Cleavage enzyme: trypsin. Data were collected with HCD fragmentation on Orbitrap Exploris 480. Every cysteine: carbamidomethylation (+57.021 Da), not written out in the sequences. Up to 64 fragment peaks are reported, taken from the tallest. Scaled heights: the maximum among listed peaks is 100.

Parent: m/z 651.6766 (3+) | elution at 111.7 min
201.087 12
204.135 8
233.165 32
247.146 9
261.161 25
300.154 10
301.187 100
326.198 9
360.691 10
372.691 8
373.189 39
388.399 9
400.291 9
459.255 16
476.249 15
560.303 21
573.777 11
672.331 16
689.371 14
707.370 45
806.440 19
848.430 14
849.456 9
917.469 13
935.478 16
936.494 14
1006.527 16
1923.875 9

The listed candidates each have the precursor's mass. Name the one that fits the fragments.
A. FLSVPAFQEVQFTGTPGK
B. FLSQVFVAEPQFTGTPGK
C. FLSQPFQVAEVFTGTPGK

Option C, FLSQPFQVAEVFTGTPGK. b and y ions matched to peaks: 6 for A, 7 for B and 11 for C.

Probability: 99%
Peak identities:
301.187: y3
707.370: y7
373.189: int. QPF
233.165: a2
261.161: b2
560.303: y6
806.440: y8
672.331: int. PFQVAE
459.255: y5
1006.527: y10
935.478: y9
476.249: b4
848.430: b7
917.469: y9-H2O
201.087: int. AE
300.154: int. VAE
247.146: int. VF
204.135: y2